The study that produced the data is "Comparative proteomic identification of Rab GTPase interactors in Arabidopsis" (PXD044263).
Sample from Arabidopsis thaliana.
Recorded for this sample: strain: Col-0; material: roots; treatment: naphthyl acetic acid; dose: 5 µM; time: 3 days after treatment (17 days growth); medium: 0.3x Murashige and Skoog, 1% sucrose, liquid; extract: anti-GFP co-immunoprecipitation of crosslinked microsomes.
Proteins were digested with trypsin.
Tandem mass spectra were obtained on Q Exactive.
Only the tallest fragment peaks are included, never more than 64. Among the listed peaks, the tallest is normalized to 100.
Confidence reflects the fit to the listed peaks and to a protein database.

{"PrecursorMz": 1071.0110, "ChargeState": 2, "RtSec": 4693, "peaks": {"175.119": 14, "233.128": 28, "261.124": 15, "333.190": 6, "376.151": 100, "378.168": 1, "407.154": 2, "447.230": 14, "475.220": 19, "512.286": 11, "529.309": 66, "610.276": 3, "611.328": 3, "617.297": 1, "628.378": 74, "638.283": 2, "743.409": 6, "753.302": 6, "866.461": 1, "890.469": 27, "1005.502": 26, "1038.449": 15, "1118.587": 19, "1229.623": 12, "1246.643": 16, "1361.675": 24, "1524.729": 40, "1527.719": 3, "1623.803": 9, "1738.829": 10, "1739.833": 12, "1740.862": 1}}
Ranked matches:
1. AAPYDVYDQLDFDVPVGTR (0.99)
Modified residues: none
Formula: C97H141N23O32
Theoretical neutral mass: 2140.0113 Da
Precursor error: -1.8 ppm
Intensity explained: 92%
Backbone bonds with an ion: 13 of 18
Observed mass: 2140.007 Da
Order not shown by the fragments: A1-Y4, P15-V16, G17-T18
Peak identities: 175.119 = y1 +R | 333.190 = y3 +GT | 529.309 = y5 +PV | 628.378 = y6 +V | 743.409 = y7 +D | 890.469 = y8 +F | 1005.502 = y9 +D | 1118.587 = y10 +L | 1246.643 = y11 +Q | 1361.675 = y12 +D | 1524.729 = y13 +Y | 1623.803 = y14 +V | 1738.829 = y15 +D | 617.297 = b6 | 512.286 = y5-17 | 1229.623 = y11-17 | 233.128 = int. PY-28 | 261.124 = int. PY | 376.151 = int. PYD | 378.168 = int. YDV | 407.154 = int. YDQ | 475.220 = int. PYDV | 638.283 = int. PYDVY | 1739.833 = y15 13C